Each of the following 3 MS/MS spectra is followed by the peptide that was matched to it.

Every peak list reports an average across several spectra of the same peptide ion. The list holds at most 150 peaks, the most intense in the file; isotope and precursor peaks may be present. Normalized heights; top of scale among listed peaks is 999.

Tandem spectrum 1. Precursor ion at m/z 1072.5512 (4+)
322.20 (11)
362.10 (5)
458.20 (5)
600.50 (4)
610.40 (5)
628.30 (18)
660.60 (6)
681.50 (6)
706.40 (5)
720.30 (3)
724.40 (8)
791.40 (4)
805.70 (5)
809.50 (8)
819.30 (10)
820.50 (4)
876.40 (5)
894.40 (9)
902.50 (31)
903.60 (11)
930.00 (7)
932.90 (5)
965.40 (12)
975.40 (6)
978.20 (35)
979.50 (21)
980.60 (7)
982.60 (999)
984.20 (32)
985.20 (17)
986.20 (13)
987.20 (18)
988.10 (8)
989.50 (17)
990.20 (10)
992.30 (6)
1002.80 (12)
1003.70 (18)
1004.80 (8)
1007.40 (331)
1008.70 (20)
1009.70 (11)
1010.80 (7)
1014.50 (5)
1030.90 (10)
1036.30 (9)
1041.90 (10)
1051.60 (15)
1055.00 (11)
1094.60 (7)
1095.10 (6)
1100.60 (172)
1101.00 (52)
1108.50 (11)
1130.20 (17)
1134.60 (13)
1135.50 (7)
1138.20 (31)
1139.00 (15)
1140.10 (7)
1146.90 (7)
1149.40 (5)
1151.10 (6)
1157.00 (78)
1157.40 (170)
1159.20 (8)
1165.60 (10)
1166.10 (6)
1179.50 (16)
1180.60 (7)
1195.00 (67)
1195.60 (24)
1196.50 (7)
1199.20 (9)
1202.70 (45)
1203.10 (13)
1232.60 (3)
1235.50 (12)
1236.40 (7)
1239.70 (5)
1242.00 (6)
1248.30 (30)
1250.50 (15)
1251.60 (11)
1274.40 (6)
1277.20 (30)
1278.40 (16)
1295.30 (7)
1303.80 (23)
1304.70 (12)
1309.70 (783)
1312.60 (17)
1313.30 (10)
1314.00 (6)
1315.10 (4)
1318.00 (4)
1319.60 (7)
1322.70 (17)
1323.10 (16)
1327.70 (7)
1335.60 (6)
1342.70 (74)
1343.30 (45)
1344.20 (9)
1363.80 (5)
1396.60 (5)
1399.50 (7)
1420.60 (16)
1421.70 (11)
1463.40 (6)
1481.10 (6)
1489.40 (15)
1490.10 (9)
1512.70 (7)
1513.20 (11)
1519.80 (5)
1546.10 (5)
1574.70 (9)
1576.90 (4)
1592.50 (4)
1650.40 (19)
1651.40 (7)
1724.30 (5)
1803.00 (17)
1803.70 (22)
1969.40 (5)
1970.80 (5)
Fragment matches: 902.50 [y8], 1100.60 [y31 3+], 1138.20 [y32 3+ +L], 1157.40 [y33 3+ +G], 1248.30 [y35 3+ +C(cam)L], 1277.20 [y36 3+ +S], 1309.70 [y37 3+ +P], 1342.70 [y38 3+ +V], 903.60 [y8 M+1]
Putative IDs: {"YVVPSC(cam)LGLPLEYGSYTTALARAAVSVEGKMTPPLTGDFR": "90%"}

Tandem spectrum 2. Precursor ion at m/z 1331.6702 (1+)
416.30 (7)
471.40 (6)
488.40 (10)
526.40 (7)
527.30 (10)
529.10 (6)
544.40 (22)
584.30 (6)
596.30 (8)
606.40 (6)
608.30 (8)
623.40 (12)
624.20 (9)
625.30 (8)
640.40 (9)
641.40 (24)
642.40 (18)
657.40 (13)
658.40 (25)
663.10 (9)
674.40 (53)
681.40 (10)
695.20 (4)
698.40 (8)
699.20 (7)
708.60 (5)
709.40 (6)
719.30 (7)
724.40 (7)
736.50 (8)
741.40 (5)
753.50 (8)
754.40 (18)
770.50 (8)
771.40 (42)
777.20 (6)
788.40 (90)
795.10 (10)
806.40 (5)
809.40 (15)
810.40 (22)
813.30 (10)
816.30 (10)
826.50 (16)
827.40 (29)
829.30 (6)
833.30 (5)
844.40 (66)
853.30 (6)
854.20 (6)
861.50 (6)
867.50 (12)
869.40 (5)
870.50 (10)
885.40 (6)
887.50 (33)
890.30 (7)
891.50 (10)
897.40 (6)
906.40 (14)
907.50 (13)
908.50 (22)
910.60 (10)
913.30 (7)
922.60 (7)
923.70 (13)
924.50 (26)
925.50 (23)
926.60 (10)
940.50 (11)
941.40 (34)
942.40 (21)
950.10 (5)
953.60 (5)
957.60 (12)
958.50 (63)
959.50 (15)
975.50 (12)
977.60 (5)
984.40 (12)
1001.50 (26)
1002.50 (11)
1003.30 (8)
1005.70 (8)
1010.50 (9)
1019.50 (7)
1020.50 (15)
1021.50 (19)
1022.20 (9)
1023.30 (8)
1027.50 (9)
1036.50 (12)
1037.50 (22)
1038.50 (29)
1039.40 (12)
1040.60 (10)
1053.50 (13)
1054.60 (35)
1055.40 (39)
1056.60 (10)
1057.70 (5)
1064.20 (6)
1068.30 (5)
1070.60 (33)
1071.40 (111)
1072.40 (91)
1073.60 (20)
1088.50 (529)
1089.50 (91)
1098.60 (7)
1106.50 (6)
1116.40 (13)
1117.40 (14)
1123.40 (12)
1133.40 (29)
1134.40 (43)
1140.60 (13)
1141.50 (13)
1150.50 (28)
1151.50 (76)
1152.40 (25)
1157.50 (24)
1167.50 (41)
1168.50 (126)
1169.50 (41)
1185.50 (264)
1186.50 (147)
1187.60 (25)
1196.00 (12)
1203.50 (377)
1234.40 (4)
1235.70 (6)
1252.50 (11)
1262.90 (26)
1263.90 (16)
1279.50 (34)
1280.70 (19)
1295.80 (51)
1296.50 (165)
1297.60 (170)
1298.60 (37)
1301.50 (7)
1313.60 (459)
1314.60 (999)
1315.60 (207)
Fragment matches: 788.40 [y6], 1001.50 [y8 +NV], 1088.50 [y9 +S], 1203.50 [y10 +D], 1071.40 [y9-NH3], 1167.50 [b10-H2O], 1168.50 [b10-NH3], 1185.50 [b10 or y10-H2O], 1313.60 [parent-H2O], 1314.60 [parent-NH3], 1002.50 [y8 M+1], 1089.50 [y9 M+1], 1169.50 [b10-NH3 M+1]
Putative IDs: {"KDSNVNWNNLK": "99%"}

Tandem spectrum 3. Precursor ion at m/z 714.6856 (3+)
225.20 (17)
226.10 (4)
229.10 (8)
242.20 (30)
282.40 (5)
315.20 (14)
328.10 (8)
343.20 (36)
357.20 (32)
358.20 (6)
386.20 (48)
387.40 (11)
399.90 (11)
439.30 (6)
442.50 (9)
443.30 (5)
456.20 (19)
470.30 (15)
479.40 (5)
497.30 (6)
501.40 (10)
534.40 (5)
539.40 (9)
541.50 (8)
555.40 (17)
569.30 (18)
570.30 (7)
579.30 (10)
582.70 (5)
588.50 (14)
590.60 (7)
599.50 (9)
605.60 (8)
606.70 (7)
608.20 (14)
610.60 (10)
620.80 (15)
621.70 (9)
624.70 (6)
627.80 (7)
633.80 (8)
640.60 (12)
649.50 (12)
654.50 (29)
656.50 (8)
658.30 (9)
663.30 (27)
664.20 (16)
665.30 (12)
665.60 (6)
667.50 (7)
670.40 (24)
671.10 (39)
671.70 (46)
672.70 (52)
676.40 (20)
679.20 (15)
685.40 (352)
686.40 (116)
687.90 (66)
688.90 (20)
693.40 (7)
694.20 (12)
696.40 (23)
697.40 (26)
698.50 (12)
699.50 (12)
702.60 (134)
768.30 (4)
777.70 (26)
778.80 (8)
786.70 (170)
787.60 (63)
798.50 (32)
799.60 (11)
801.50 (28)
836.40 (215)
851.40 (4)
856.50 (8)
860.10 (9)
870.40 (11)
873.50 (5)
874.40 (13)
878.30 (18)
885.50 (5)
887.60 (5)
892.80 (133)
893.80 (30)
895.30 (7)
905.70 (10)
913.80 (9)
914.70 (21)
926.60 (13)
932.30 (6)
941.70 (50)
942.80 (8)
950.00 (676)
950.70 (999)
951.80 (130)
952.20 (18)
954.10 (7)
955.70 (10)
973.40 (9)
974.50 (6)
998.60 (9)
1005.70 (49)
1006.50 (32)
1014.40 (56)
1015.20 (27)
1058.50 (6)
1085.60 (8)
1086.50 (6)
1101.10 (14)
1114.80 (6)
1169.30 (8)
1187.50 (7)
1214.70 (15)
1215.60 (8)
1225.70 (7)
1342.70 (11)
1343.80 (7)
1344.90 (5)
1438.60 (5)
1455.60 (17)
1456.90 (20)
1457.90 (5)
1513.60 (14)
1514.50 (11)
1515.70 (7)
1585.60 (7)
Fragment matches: 685.40 [y6], 343.20 [y6 2+], 798.50 [y7 +I], 892.80 [y15 2+], 950.70 [y16 2+ +D], 672.70 [b11 2+], 786.70 [b13 2+ +IN], 941.70 [y16-H2O 2+], 686.40 [y6 M+1], 799.60 [y7 M+1]
Putative IDs: {"IEDAISYM(ox)EYIINSIHSK": "90%"}

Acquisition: The sample under study is from Gallus gallus. Tandem mass spectra were obtained by CID. MS2 resolution: low (0.5 m/z tolerance).